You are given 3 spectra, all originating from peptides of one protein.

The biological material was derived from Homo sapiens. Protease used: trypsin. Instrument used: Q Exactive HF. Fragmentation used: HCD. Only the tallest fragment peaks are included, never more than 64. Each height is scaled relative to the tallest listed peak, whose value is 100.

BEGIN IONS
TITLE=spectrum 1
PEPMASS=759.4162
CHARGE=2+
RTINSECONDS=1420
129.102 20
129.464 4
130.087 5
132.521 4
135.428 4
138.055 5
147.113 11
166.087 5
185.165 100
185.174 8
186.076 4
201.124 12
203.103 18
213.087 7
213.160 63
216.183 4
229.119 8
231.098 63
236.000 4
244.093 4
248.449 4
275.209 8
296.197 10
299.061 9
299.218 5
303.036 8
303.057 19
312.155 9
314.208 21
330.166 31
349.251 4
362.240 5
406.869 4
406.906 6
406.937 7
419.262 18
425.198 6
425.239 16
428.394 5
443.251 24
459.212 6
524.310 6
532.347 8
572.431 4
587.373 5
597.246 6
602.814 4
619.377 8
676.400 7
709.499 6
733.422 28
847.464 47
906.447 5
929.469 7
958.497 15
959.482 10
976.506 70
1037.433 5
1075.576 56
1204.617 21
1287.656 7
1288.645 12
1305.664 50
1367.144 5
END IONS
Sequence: LVTEVENGGSLGSKK, probability 99%
Identified fragments:
129.102 y1-H2O+
130.087 y1-NH3+
147.113 y1+
185.165 a2+
201.124 internal VT
203.103 internal TE-CO
213.087 internal TE-H2O
213.160 b2+
229.119 internal EV
231.098 internal TE
244.093 internal EN
275.209 y2+
296.197 b3-H2O+
312.155 internal VTE-H2O
314.208 b3+
330.166 internal VTE
362.240 y3+
419.262 y4+
425.239 b4-H2O+
443.251 b4+
459.212 internal TEVE
524.310 b5-H2O+
532.347 y5+
602.814 y12++
619.377 y6+
676.400 y7+
733.422 y8+
847.464 y9+
958.497 y10-H2O+
959.482 y10-NH3+
976.506 y10+
1075.576 y11+
1204.617 y12+
1287.656 y13-H2O+
1288.645 y13-NH3+
1305.664 y13+

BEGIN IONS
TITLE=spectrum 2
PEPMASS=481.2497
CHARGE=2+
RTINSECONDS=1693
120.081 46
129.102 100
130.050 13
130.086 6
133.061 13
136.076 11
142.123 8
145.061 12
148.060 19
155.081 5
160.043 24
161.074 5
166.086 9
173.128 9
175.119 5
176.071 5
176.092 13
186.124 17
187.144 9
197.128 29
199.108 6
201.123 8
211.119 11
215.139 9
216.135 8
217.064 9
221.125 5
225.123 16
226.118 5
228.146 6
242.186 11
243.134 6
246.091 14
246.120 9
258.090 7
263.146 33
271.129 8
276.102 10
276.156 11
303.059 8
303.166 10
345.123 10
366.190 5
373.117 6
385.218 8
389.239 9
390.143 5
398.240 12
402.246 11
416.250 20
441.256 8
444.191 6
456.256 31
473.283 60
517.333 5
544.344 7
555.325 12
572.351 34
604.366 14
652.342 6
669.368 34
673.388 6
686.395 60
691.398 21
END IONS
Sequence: SGMNVARLN, probability 99%
Identified fragments:
133.061 y1+
145.061 b2+
258.090 b3-H2O+
276.102 b3+
373.117 b4-NH3+
385.218 y3-NH3+
390.143 b4+
402.246 y3+
441.256 internal NVAR
456.256 y4-NH3+
473.283 y4+
555.325 y5-NH3+
572.351 y5+
669.368 y6-NH3+
686.395 y6+

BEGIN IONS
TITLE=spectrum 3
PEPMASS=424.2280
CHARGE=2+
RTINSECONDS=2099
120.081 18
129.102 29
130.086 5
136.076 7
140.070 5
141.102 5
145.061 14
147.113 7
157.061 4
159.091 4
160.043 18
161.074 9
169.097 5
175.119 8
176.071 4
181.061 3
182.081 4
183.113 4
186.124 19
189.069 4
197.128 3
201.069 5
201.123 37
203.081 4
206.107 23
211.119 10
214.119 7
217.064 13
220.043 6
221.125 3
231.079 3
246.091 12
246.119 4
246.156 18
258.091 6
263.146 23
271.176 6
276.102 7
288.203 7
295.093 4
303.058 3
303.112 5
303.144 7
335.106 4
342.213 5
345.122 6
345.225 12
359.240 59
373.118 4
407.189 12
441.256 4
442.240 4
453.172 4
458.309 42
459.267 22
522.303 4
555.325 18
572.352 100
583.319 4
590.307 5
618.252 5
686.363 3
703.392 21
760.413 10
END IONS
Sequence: SGMNVARL, probability 99%
Identified fragments:
145.061 b2+
161.074 internal GM-CO
186.124 internal NV-CO
189.069 internal GM
214.119 internal NV
246.091 internal MN
258.091 b3-H2O+
271.176 y2-NH3+
276.102 b3+
288.203 y2+
303.112 internal GMN
342.213 y3-NH3+
359.240 y3+
373.118 b4-NH3+
441.256 internal NVAR
458.309 y4+
555.325 y5-NH3+
572.352 y5+
686.363 y6-NH3+
703.392 y6+
760.413 y7+

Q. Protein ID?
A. Pyruvate kinase PKM (PKM, P14618).

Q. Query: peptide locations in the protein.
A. SGMNVARL (67-74), SGMNVARLN (67-75), LVTEVENGGSLGSKK (193-207).

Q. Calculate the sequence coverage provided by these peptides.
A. 5% coverage, from 24 of 531 residues.